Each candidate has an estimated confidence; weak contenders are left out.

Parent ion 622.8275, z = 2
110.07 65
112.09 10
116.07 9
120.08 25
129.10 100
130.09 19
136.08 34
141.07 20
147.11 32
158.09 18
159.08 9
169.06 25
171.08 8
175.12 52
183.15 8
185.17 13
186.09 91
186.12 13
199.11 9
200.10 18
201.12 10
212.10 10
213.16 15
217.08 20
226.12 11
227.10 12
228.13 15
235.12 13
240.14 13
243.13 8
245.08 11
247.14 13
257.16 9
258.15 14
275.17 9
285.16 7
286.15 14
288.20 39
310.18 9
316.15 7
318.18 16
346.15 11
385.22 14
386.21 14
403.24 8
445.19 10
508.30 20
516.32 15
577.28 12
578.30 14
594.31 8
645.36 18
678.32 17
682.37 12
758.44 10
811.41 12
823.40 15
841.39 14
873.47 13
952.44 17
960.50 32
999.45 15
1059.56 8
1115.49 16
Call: ANVSDIELQQK
Reliability: 0.99
Alternatives: none found
PTMs: none; Formula: C52H89N15O20; Precursor error: -0.3 ppm; Intensity explained: 40%; Bond coverage: 8 of 10; Taxon: Oryctolagus cuniculus; Precursor neutral mass: 1243.640 Da; Order not fixed by the main ion series: A1-N2, L8-Q9
Peak annotations:
  129.10 y1-H2O
  130.09 y1-NH3
  147.11 y1
  158.09 a2
  169.06 b2-NH3
  186.09 b2
  257.16 a3
  258.15 y2-NH3
  275.17 y2
  285.16 b3
  316.15 int. SDI
  385.22 y3-H2O
  386.21 y3-NH3
  516.32 y4
  578.30 y10-H2O^2+
  645.36 y5
  758.44 y6
  873.47 y7
  960.50 y8
  1059.56 y9
Further peaks fit a co-eluting peptide: DEGTYTC[Carbamidomethyl]ELR/2 at m/z 622.27, with y1 175.12, b2 245.08, y2 288.20, y4 577.28, y5 678.32, y6 841.39, y8 999.45

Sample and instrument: Organism: Oryctolagus cuniculus. Brain-derived extracellular vesicles were isolated from young rabbits with tuberculous meningitis (Mycobacterium tuberculosis infection) and from age-matched uninfected controls. Label-free proteomics compared the EV protein content between infected and uninfected animals, with 5 animals per group. The proteins underwent trypsin digestion. Spectrometer: Orbitrap Exploris 240.